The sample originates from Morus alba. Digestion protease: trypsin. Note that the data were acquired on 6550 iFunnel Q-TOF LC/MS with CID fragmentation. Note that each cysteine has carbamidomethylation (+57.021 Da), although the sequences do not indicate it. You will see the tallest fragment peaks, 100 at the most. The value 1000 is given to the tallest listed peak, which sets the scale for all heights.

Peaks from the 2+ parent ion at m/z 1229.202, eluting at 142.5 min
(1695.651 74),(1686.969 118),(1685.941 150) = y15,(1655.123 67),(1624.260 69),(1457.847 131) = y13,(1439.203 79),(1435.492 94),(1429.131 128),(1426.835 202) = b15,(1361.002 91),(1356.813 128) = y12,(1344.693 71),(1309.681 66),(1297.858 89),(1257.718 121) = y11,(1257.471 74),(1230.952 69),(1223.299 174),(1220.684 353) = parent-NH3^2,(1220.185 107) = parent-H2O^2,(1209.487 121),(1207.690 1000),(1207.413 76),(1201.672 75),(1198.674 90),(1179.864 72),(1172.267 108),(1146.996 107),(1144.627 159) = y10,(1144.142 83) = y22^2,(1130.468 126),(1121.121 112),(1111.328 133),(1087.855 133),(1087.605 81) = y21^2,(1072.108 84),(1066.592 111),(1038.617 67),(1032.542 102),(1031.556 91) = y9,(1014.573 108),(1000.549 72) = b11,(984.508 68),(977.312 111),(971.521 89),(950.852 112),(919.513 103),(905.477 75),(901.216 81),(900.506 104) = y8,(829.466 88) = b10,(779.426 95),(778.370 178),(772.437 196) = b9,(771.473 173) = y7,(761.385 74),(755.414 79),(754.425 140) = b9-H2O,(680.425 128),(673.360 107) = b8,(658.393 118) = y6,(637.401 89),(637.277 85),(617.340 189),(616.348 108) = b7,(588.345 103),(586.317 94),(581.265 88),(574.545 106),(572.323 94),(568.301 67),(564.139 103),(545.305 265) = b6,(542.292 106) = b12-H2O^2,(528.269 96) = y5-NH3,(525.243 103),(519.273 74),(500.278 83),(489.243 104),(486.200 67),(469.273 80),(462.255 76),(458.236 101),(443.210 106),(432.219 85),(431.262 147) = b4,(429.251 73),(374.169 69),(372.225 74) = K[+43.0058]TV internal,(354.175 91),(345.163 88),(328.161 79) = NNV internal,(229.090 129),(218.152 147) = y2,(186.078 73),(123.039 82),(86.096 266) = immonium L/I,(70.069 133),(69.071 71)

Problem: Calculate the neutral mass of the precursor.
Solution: Evaluating 2 × (m/z − 1.00728) gives 2456.389 Da.

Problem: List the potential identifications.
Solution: IGLFGGAGVGK[+43.0058]TVLIMELINNVAK
Est. probability: 0.90

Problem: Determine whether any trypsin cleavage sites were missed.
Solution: Zero.

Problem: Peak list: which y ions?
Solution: y2, y6, y7, y8, y9, y10, y11, y12, y13, y15, y21 and y22.

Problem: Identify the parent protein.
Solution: ATP synthase subunit beta (L484_025862, W9R2H6, Morus notabilis), residues 226 to 249.